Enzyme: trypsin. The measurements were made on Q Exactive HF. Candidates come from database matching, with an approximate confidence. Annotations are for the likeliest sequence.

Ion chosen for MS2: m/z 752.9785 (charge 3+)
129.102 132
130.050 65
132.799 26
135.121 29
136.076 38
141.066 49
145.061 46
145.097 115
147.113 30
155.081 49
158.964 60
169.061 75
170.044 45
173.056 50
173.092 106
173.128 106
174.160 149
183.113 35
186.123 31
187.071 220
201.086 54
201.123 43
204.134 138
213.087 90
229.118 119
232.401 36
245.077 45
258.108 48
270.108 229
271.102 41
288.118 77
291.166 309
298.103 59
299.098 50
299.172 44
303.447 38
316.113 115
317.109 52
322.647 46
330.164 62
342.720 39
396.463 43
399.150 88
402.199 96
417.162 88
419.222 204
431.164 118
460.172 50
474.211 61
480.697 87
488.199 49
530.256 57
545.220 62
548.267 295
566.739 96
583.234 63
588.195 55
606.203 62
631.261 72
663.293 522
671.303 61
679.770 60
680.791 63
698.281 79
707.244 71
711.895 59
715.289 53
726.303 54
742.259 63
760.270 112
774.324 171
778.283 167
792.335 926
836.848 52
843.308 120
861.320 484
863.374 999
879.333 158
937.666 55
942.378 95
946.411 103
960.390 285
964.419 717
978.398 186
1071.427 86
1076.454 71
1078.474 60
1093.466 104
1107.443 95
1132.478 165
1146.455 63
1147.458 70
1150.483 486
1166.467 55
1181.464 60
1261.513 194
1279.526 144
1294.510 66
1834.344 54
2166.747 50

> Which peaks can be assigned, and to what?
y1-18 (129.102), a2 (145.061), internal TA-28 (145.097), y1 (147.113), internal TA-18 (155.081), internal EG-18 (169.061), b2 (173.056), internal TA (173.092), internal TV-28 (173.128), internal TV-18 (183.113), y2-18 (186.123), internal EG (187.071), internal AE (201.086), internal TV (201.123), y2 (204.134), internal VE (229.118), internal ED (245.077), internal EQ (258.108), internal DTA-18 (270.108), internal DTA (288.118), y3 (291.166), internal EGE-18 (298.103), b4-18 (299.098), internal EGE (316.113), b4 (317.109), internal TVE (330.164), y4-17 (402.199), internal EGET (417.162), y4 (419.222), y5-18 (530.256), y5 (548.267), y11-18^2+ (566.739), b7-18 (588.195), b7 (606.203), y12-18^2+ (631.261), y6 (663.293), y13-18^2+ (680.791), b8 (707.244), b9-18 (760.270), y7-18 (774.324), b9 (778.283), y7 (792.335), b10-18 (861.320), y8 (863.374), b10 (879.333), y9-18 (946.411), b11-18 (960.390), y9 (964.419), b11 (978.398), y10 (1093.466), b12 (1107.443), y11-18 (1132.478), b13-18 (1146.455), b13-18 13C (1147.458), y11 (1150.483), y12-18 (1261.513), y12 (1279.526)

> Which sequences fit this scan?
GN(+0.98)GSSSDTATVEGETAEDEQSGK
Reliability: very high, 98%
Lower-ranked matches: none